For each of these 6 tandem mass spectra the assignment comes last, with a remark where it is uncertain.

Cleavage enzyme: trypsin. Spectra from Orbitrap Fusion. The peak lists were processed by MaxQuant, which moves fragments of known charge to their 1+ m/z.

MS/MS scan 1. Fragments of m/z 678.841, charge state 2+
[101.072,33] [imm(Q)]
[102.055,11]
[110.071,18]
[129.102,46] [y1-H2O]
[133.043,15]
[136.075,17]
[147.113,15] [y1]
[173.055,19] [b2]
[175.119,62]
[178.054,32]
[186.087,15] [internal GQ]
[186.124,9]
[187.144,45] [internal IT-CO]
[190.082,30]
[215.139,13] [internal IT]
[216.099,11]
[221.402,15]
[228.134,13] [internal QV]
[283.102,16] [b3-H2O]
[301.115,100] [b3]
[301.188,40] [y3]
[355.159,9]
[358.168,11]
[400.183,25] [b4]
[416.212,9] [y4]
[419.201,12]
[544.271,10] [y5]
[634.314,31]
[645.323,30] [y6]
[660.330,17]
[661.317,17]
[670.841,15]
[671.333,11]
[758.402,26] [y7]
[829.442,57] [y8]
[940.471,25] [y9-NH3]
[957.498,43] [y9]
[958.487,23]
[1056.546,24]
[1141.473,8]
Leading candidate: N(deam)GQVQAITQDGPK, probability 98%
Share of listed intensity explained: 59%
Order not shown by the fragments: N1-G2, G11-P12

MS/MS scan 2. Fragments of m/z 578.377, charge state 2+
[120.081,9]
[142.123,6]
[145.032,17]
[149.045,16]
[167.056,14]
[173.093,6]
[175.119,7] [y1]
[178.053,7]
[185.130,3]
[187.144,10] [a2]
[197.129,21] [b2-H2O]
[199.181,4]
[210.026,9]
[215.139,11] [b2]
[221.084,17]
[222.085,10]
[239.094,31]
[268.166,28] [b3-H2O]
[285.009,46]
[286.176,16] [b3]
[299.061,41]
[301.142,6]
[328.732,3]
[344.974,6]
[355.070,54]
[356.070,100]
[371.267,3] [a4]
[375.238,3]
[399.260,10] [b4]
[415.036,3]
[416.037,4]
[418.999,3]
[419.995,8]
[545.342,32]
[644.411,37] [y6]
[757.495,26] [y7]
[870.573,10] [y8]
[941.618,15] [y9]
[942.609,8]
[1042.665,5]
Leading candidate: TLALLLALATR, probability 95%
Share of listed intensity explained: 29%
Order not shown by the fragments: T1-L2, L6-T10

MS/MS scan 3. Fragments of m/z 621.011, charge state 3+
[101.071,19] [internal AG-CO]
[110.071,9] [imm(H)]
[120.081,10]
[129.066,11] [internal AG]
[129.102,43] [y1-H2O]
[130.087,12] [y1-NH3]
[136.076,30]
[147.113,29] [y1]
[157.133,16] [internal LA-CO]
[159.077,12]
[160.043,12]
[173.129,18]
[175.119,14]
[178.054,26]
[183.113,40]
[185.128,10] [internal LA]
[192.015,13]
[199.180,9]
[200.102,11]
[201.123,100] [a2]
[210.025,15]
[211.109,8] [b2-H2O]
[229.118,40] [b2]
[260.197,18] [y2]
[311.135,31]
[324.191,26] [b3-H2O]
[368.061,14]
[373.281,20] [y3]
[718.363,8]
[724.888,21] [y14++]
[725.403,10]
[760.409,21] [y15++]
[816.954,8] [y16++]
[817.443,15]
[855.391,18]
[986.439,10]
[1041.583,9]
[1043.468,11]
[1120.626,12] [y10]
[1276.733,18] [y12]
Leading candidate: EVLAGN(deam)GVGPNKDHVLLK, probability 85%
Share of listed intensity explained: 57%
Order not shown by the fragments: E1-V2, G5-N6, G7-V8, G9-V15

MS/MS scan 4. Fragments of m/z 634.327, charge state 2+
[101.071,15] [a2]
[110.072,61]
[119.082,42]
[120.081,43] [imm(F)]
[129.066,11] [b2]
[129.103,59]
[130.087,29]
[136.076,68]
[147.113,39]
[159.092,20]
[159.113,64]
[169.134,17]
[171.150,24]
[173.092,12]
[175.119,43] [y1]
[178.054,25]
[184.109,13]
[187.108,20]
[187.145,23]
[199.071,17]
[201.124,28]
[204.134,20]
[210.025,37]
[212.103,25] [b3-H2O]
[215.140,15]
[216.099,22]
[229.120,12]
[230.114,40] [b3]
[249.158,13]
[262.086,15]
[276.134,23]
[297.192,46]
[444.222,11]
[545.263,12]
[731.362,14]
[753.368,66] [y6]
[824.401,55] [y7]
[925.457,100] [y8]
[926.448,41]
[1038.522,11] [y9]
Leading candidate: AGTITAGC(pam)FLSR, probability 70%

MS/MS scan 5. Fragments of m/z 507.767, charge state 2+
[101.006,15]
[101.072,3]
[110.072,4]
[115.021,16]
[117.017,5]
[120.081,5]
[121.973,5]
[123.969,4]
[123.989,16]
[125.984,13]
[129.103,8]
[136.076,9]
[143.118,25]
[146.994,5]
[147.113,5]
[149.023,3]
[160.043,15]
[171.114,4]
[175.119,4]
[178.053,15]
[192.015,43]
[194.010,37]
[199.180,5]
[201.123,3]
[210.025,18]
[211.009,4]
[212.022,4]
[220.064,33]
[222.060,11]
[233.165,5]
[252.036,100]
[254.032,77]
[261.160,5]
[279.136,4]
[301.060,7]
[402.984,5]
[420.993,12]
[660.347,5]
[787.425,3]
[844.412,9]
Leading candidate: none found

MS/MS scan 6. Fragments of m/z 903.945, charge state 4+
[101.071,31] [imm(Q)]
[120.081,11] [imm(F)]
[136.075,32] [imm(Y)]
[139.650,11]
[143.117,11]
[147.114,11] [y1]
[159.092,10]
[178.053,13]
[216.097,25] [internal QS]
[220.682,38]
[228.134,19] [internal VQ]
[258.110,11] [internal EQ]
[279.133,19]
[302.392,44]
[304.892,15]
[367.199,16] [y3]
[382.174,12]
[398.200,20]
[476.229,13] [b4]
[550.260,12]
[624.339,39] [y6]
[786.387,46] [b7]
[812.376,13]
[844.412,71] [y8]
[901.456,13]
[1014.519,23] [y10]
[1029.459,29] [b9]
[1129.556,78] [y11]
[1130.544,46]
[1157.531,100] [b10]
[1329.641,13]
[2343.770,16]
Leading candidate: GDFRPNVNEQPGSASVVQSVSQSLN(deam)GIGYSGIGYK, probability 90%
Share of listed intensity explained: 64%
Order not shown by the fragments: G1-R4, P5-V7, N8-E9, P11-L24, G26-I27, G28-Y29, S30-I32, G33-Y34